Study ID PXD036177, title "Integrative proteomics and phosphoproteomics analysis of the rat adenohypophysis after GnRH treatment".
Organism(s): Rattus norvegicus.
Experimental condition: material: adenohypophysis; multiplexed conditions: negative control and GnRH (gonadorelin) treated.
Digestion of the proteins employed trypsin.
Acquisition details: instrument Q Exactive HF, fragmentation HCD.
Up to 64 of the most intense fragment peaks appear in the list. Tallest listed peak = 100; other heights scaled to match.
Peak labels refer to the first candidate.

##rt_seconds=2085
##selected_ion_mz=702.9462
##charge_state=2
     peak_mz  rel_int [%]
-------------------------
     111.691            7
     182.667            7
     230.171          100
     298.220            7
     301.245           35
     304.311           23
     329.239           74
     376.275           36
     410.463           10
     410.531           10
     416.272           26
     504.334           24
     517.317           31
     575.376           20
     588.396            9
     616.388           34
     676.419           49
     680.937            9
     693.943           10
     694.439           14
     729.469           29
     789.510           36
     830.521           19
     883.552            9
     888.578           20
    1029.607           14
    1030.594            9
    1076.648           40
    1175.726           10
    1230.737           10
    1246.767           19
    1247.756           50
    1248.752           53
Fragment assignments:
  376.275 y1 +K[TMT6plex]
  504.334 y2 +Q
  575.376 y3 +A
  676.419 y4 +T
  789.510 y5 +L
  888.578 y6 +V
  1076.648 y8 +ST
  329.239 b1 +[TMT6plex]-V
  416.272 b2 +S
  517.317 b3 +T
  616.388 b4 +V
  729.469 b5 +L
  830.521 b6 +T
  1029.607 b8 +AQ
  883.552 b7-H2O
  301.245 a1
  588.396 a4
  693.943 prec-H2O^2
  694.439 prec-NH3^2
  230.171 tag ion
Sequence: [TMT6plex]-VSTVLTAQK[TMT6plex] (confidence 99%)
Modifications: a TMT 6/10/11-plex tag on the N-terminus and a TMT 6/10/11-plex tag on K9 | Chemical formula: C57[13C]8H115N13[15N]2O18 | Explained intensity: 74% | Backbone bonds with an ion: 8 of 8 | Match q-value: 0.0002 | Order not fixed by the main ion series: none